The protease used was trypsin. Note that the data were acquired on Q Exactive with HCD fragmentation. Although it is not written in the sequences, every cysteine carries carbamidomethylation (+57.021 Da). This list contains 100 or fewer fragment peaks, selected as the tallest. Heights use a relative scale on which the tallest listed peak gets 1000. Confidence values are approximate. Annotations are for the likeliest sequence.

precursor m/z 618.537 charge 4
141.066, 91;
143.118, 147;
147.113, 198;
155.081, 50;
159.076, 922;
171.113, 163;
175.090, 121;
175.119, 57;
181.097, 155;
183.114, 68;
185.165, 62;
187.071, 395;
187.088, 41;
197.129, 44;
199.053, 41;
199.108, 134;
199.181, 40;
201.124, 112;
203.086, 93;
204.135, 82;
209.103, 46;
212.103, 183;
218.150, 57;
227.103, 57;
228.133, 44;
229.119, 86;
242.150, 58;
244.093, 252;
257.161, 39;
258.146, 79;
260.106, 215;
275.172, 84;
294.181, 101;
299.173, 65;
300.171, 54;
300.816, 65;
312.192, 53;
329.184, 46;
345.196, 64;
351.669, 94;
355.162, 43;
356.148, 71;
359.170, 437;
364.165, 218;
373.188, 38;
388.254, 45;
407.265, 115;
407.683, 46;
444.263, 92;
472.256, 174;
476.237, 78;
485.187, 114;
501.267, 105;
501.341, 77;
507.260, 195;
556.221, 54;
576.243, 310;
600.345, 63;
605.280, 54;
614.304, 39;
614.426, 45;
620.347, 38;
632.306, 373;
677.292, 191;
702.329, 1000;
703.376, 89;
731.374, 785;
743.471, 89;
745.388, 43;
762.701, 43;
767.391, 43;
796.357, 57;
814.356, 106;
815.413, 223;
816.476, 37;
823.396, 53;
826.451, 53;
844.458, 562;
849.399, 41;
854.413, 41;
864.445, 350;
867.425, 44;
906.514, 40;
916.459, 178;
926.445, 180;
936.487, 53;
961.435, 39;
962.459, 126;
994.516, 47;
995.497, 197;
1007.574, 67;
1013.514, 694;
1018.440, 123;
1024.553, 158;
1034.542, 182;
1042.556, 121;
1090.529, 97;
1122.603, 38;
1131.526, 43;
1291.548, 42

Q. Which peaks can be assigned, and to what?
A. y(1) = 147.113, y(2) = 204.135, y(3) = 364.165, y(5) = 576.243, y(6) = 677.292, y(7) = 814.356, y(7)++ = 407.683, y(9) = 1018.440, y(10) = 1131.526, y(11) = 1291.548, b(2) = 187.071, b(3) = 244.093, a(2) = 159.076, int. AGL = 242.150, int. GLQ = 299.173

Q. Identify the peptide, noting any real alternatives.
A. DAGLQAHLM(ox)VQCLGFHTPDCGK (99%)

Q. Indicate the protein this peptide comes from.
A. S-methylmethionine--homocysteine S-methyltransferase BHMT2 (Bhmt2, Q68FT5), residues 228 to 249.

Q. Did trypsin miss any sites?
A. Count: 0.